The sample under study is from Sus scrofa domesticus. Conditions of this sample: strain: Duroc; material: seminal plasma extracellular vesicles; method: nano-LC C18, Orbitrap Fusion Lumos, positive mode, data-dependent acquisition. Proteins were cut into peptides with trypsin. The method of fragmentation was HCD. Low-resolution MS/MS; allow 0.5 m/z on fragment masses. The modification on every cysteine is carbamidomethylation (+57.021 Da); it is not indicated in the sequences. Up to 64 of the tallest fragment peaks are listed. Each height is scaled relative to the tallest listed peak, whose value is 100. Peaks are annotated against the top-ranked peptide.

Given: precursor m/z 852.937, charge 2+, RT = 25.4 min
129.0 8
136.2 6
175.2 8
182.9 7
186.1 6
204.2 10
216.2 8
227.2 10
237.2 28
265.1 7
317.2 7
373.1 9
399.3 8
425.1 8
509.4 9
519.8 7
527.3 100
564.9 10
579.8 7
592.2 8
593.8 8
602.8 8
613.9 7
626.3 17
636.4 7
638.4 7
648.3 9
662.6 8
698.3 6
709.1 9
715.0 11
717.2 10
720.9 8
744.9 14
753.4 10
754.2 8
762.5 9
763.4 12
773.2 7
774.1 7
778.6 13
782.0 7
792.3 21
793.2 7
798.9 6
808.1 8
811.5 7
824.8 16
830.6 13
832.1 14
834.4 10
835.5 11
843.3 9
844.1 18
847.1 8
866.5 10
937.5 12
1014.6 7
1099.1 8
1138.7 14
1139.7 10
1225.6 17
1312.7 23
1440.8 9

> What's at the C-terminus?
R, arginine.

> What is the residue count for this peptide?
Peptide length = 15 residues.

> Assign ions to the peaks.
y1	175.2
y3	425.1
y6	753.4
y7	866.5
y8	937.5
y10	1138.7
y11	1225.6
y12	1312.7
y13	1440.8
y13++	720.9
b2	265.1
y5-H2O	648.3
b6-H2O	636.4
a2	237.2
a6	626.3
parent-H2O++	844.1
immonium Y	136.2
y10 M+1	1139.7

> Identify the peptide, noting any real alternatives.
1) TYQSSSNALSIKYSR, secure, 99%

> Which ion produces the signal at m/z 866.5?
Assignment for m/z 866.5: y7, i.e. the last 7 residues (LSIKYSR), charge 1+.